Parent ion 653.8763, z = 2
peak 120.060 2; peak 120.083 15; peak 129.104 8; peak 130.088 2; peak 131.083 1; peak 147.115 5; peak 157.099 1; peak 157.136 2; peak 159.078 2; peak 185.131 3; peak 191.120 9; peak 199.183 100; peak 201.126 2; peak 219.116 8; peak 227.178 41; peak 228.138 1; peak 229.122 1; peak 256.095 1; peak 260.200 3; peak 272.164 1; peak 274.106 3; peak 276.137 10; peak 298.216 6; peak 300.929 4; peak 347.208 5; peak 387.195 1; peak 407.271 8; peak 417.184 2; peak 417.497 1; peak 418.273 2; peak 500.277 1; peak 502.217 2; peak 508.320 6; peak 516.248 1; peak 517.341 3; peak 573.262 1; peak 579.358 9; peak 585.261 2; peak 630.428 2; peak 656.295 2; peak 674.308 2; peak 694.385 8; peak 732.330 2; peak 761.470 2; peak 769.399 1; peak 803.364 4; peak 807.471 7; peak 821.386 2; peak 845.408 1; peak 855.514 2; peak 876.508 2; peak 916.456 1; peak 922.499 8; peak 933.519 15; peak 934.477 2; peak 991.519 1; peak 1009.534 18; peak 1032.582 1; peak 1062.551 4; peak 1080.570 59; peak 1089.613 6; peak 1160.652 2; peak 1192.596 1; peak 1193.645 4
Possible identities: {"LIASDLDATFLK": "near certain, 99%"}
Modified residues: none
Chemical formula: C60H99N13O19
Monoisotopic mass: 1305.7180 Da
Precursor error: +15.3 ppm
Intensity explained: 75%
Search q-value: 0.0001
Precursor neutral mass: 1305.738 Da
Peak assignments:
- immonium F, 120.083
- y1-H2O, 129.104
- y1-NH3, 130.088
- int(AS-CO), 131.083
- y1, 147.115
- int(IA-CO), 157.136
- int(AS), 159.078
- int(IA), 185.131
- a2, 199.183
- int(DL-CO), 201.126
- b2, 227.178
- int(DL), 229.122
- int(ASD-H2O), 256.095
- y2, 260.200
- int(IAS), 272.164
- int(ASD), 274.106
- b3, 298.216
- int(IASD), 387.195
- y3, 407.271
- b5, 500.277
- y4, 508.320
- y5, 579.358
- y6, 694.385
- y7, 807.471
- y8, 922.499
- y9-H2O, 991.519
- y9, 1009.534
- y10-H2O, 1062.551
- y10, 1080.570
Further peaks fit a co-eluting peptide: FAGVGDMIVATVK (2+), giving b2 219.116, b3 276.137, y4 418.273, y5 517.341, y6 630.428, y7 761.470, y9 933.519, y10 1032.582, y11 1089.613, y12 1160.652

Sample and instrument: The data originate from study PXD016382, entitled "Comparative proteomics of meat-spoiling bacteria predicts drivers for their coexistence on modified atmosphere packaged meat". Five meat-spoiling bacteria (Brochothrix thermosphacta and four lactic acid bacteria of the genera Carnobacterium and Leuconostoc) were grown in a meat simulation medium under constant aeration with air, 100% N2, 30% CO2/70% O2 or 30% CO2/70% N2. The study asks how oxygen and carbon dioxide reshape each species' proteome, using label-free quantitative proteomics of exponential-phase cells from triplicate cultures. Sample details: material: bacterial cells; medium: meat simulation medium; time: exponential growth phase. Digest: trypsin. Fragment spectra were generated by HCD and measured on Q Exactive HF-X.